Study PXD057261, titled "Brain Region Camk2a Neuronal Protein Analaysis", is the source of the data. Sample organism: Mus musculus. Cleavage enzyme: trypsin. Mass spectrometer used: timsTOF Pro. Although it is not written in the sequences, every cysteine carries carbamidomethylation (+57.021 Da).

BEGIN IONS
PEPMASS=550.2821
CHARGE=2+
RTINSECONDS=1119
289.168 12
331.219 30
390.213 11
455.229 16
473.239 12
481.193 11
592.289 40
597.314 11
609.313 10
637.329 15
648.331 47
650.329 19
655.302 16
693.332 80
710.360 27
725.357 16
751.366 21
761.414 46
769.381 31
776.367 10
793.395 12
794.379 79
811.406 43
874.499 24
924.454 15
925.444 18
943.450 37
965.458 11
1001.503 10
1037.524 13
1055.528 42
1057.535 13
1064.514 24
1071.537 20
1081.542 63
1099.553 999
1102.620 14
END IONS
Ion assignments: 331.219 y2 +RR; 609.313 y4 +YD; 710.360 y5 +T; 811.406 y6 +T; 925.444 b7; 592.289 y4-NH3; 693.332 y5-NH3; 793.395 y6-H2O; 794.379 y6-NH3; 473.239 b4-H2O; 1099.553 parent
Putative peptide: [Formyl]-FLTTYDRR (prob. 85%)
Chemical formula: C49H74N14O15
Theoretical neutral mass: 1098.5458 Da
Precursor mass error: +3.5 ppm
Explained intensity: 70%
Protein match: Phosphatidylinositol 5-phosphate 4-kinase type-2 beta (Pip4k2b, Q80XI4)
Protein positions: 139-146
Organism: Mus musculus
Precursor neutral mass: 1098.550 Da
Order taken from the database: F1-L2, Y5-D6